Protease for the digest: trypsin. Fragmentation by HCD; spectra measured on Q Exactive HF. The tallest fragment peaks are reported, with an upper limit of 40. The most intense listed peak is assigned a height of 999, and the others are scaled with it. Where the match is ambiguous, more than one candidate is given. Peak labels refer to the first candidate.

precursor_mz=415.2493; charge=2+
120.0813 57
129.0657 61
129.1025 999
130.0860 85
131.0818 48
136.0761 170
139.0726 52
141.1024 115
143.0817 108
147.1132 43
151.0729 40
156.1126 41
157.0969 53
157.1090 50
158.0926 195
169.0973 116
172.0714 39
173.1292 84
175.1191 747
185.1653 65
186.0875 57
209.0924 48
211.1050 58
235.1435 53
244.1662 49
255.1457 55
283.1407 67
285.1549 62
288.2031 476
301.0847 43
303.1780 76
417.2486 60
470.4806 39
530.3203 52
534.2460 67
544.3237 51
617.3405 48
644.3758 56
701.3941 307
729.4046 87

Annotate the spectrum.
175.1191 = y1 | 288.2031 = y2 | 417.2486 = y3 | 644.3758 = y5 | 701.3941 = y6 | 157.1090 = y1-H2O | 158.0926 = y1-NH3 | 169.0973 = b2-NH3 | 283.1407 = b3-NH3 | 172.0714 = internal-GN | 285.1549 = internal-GNI

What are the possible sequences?
KGNIELR (99%)

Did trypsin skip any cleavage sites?
Missed sites: 1, after K1.

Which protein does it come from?
Transporter substrate-binding domain-containing protein (N5I20_02450, A0AA42UCR7, Aeromonas caviae), residues 226 to 232 (shared; other genes: 12).

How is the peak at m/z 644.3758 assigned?
mz=644.3758; ion=y5; description=the last 5 residues (NIELR), charge 1+

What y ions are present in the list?
y1, y2, y3, y5 and y6.